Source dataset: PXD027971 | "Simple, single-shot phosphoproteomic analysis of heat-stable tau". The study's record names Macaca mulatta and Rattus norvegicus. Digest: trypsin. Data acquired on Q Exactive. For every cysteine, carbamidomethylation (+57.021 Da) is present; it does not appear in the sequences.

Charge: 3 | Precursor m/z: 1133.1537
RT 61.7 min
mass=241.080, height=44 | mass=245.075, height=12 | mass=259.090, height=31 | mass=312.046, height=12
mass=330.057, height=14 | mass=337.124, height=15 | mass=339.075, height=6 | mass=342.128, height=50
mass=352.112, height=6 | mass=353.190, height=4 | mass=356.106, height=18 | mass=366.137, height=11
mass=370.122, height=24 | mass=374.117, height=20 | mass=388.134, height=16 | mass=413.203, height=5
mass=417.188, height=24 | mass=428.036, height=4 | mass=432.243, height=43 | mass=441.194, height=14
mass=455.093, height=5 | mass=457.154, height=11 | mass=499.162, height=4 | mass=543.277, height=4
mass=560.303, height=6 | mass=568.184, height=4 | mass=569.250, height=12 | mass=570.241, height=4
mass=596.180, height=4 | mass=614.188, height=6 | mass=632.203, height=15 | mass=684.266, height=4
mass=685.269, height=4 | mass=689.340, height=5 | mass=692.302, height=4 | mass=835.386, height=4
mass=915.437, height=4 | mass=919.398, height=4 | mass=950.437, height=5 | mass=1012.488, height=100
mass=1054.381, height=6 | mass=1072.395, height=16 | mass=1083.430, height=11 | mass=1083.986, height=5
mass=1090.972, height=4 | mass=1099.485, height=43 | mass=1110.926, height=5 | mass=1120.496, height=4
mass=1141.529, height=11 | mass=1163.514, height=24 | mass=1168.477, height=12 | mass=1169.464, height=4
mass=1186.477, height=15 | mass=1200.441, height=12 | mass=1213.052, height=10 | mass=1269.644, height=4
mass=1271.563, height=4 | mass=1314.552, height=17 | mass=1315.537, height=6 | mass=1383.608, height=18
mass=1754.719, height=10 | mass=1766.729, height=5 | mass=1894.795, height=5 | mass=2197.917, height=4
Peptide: EEEEDPEDVGAPSDNQEEEKEPPEEQPTSK
Est. probability: 90%
PTMs: none; Theoretical neutral mass: 3396.4125 Da; Mass error: +7.9 ppm; Intensity explained: 70%; Protein match: SPARC-like protein 1 (Sparcl1, P24054); Protein positions: 191-220
Annotation:
241.080  b2-H2O
245.075  ED internal
259.090  b2
342.128  EDP internal
356.106  EED-H2O internal
370.122  b3-H2O
374.117  EED internal
388.134  b3
432.243  y4
441.194  PEDV internal
457.154  DPED internal
499.162  b4-H2O
543.277  y5-NH3
560.303  y5
569.250  PEDVGA internal
614.188  b5-H2O
632.203  b5
689.340  y6
915.437  y8
1012.488  y9
1054.381  b9-H2O
1072.395  b9
1090.972  y19-NH3++
1099.485  y19++
1141.529  y10
1163.514  y21++
1200.441  b11
1213.052  y22++
1269.644  y11
1383.608  y25++